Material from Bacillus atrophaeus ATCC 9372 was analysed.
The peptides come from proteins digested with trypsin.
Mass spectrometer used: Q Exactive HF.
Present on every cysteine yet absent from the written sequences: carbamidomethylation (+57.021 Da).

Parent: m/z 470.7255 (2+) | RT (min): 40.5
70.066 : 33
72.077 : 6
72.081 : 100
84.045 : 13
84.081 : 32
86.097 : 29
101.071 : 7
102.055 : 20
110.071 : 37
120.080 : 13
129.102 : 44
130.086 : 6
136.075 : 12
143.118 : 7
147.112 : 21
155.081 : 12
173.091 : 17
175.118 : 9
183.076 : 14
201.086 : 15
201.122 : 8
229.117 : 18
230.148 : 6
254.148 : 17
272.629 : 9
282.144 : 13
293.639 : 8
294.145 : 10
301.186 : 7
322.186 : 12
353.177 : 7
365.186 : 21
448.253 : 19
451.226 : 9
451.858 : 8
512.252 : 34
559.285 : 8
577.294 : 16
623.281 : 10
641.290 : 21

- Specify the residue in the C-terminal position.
  K, lysine.

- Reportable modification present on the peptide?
  Yes, report oxidation on M7.

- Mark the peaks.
  147.11 [y1]; 294.15 [y2]; 365.19 [y3]; 512.25 [y4]; 641.29 [y5]; 201.09 [b2]; 129.10 [y1-H2O]; 130.09 [y1-NH3]; 230.15 [y2-CH4SO]; 301.19 [y3-CH4SO]; 448.25 [y4-CH4SO]; 577.29 [y5-CH4SO]; 623.28 [y5-H2O]; 183.08 [b2-H2O]; 282.14 [b3-H2O]; 102.06 [a1]; 173.09 [a2]; 201.12 [int(VE-CO)]; 229.12 [int(VE)]; 72.08 [imm V]; 84.05 [imm E-H2O]; 84.08 [imm K-NH3]; 120.08 [imm F]

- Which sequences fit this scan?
  EAVEFAM[Oxidation]K
Conf.: almost certain
Lower-ranked matches: -